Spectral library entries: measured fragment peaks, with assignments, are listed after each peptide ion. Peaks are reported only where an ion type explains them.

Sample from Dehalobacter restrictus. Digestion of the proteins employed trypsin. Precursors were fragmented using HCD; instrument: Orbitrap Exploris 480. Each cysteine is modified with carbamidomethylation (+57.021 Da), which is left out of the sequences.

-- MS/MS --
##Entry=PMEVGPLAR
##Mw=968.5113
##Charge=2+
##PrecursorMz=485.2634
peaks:
• mz[741.425]=100 (y7)
• mz[872.465]=73 (y8)
• mz[201.106]=65 (a2)
• mz[612.382]=56 (y6)
• mz[513.314]=55 (y5)
• mz[229.101]=33 (b2)
• mz[358.143]=28 (b3)
• mz[175.119]=24 (y1)
• mz[456.292]=14 (y4)
• mz[723.416]=10 (y7-H2O)
• mz[496.288]=8 (y5-NH3)
• mz[261.091]=7 (int. ME)
• mz[439.266]=4 (y4-NH3)
• mz[158.092]=4 (y1-NH3)
• mz[233.096]=3 (int. ME-CO)
• mz[112.087]=3 (imm(R-NH3))
• mz[268.166]=3 (int. GPL)
• mz[429.217]=3 (a4)
• mz[457.212]=3 (b4)
• mz[155.081]=3 (int. GP)
• mz[246.156]=3 (y2)
• mz[330.148]=2 (a3)
• mz[339.203]=2 (int. GPLA)
Est. probability: 0.99